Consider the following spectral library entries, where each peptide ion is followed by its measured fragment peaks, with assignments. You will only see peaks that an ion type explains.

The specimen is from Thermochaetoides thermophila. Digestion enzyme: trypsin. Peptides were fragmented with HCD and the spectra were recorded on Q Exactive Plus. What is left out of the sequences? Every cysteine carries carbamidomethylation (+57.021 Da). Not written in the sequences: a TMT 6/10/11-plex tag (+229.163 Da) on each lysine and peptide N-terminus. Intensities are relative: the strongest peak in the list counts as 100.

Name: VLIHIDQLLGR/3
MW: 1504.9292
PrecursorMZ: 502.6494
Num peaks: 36
110.07 65 immonium H
158.09 2 y1-NH3
175.12 6 y1
215.11 2 y2-NH3
223.15 3 internal-IH-CO
230.17 3 cleaved tag
232.14 5 y2
244.09 4 internal-DQ
251.15 2 internal-IH
301.24 2 a1
328.20 3 y3-NH3
329.24 9 b1
345.22 9 y3
346.74 32 b4++
357.18 6 internal-IDQ
366.18 2 internal-HID
403.28 3 b5++
414.33 2 a2
442.32 40 b2
458.31 9 y4
460.79 17 b6++
470.26 2 internal-IDQL
476.27 9 y8++
496.97 3 p-NH3+++
524.82 9 b7++
527.41 7 a3
555.41 100 b3
569.34 8 y5-NH3
581.36 3 b8++
586.37 31 y5
664.47 4 a4
684.37 4 y6-NH3
692.46 19 b4
701.39 68 y6
814.48 41 y7
951.53 7 y8
Estimated probability: 0.99

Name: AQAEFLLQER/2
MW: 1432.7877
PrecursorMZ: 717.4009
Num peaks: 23
120.08 34 immonium F
158.09 15 y1-NH3
175.12 95 y1
230.17 100 cleaved tag
273.21 23 a1
301.21 34 b1
429.26 29 b2
500.30 14 b3
629.34 53 b4
708.39 20 p-H2O++
708.89 36 p-NH3++
748.42 13 a5
776.41 84 b5
805.46 34 y6
861.50 13 a6
889.50 97 b6
934.50 15 y7
1002.58 51 b7
1005.53 34 y8
1116.57 15 y9-NH3
1130.65 20 b8
1133.59 45 y9
1259.67 24 b9
Estimated probability: 0.99